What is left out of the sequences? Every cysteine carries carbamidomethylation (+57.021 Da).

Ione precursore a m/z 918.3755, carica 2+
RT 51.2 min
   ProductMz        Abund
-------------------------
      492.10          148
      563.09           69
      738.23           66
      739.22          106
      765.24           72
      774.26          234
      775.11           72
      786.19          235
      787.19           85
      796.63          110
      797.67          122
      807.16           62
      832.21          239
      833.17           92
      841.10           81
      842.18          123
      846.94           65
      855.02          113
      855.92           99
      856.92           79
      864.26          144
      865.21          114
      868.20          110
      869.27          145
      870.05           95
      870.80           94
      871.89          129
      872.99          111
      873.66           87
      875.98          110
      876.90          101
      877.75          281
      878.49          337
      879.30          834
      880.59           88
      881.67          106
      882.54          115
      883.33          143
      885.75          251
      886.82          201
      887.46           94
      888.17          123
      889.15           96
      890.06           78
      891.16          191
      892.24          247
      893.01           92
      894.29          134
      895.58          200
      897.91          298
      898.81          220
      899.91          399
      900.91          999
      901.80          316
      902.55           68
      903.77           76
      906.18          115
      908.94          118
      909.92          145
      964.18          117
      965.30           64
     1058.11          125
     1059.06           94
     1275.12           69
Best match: ATACNM[Oxidation]LCCYADELK
Reliability: highly likely, 90%
Monoisotopic mass: 1834.7358 Da; Intensity explained: 6%; Bonds covered: 4 of 14; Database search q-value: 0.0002; Neutral mass: 1834.736 Da; Residues the ladder does not order: A1-T2, C4-L7, Y10-K15
Ions assigned:
m/z 738.23: y6
m/z 796.63: y12(2+)
m/z 832.21: y13(2+)
m/z 1058.11: y8
m/z 1059.06: y8 M+1

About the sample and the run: The protease here was trypsin. Fragmentation method: CID. The fragment scans are low resolution (about ±0.5 m/z).